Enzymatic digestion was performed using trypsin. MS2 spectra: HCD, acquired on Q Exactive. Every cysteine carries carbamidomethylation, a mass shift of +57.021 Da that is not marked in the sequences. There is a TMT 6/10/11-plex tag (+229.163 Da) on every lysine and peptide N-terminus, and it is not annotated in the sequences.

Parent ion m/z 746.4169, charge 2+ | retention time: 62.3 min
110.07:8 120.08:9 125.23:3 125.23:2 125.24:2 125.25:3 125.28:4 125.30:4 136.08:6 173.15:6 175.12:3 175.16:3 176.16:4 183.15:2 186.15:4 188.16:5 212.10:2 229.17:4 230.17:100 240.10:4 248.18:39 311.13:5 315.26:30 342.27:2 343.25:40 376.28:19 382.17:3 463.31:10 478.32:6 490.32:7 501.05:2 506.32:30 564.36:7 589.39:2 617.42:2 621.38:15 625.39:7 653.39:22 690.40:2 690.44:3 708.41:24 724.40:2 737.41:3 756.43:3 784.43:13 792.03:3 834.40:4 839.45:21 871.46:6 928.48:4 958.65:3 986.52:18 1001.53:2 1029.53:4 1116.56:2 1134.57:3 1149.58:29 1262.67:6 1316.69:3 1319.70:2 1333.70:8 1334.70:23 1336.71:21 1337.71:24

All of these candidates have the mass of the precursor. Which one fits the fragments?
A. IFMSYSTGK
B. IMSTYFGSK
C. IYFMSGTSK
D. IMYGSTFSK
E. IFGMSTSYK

C. b and y ions with a match: 8 for A, 6 for B, 16 for C, 6 for D and 5 for E.

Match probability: 99%
Peaks accounted for: 376.28 y1, 463.31 y2, 564.36 y3, 621.38 y4, 708.41 y5, 839.45 y6, 986.52 y7, 1149.58 y8, 343.25 b1, 506.32 b2, 653.39 b3, 784.43 b4, 871.46 b5, 928.48 b6, 1029.53 b7, 1116.56 b8, 690.40 y5-H2O, 315.26 a1, 478.32 a2, 625.39 a3, 756.43 a4, 1001.53 a7, 737.41 precursor-H2O 2+, 120.08 immonium F, 136.08 immonium Y, 230.17 cleaved tag